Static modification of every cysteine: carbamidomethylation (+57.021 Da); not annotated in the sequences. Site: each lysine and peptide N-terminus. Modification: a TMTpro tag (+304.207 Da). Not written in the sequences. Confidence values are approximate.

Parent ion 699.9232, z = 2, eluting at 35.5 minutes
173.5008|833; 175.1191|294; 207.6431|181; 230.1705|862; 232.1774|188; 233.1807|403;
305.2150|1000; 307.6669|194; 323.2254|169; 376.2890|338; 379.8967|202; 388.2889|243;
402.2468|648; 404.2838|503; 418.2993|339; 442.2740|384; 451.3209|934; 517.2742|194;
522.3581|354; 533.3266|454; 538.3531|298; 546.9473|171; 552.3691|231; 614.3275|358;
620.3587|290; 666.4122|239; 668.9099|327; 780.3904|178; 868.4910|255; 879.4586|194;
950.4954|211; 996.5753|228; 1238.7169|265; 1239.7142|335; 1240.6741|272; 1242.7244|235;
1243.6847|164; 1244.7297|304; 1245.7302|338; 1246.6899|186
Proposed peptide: VESLNTK
Certainty: very strong
PTMs: only the fixed ones
Elemental formula: C49[13C]14H109N11[15N]4O19
Calculated monoisotopic mass: 1397.8375 Da
Precursor mass error: -4.1 ppm
Explained intensity: 29%
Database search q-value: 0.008
Order taken from the database: none
Ion assignments: 305.2150 (whole tag); 376.2890 (a1); 404.2838 (b1); 451.3209 (y1); 533.3266 (b2); 552.3691 (y2); 620.3587 (b3); 666.4122 (y3)

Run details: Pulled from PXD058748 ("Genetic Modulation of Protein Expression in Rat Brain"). The biological material was derived from Rattus norvegicus. Experimental condition: material: whole brain. Enzyme used for proteolysis: trypsin. Instrument used: Orbitrap Fusion. Fragmentation used: HCD.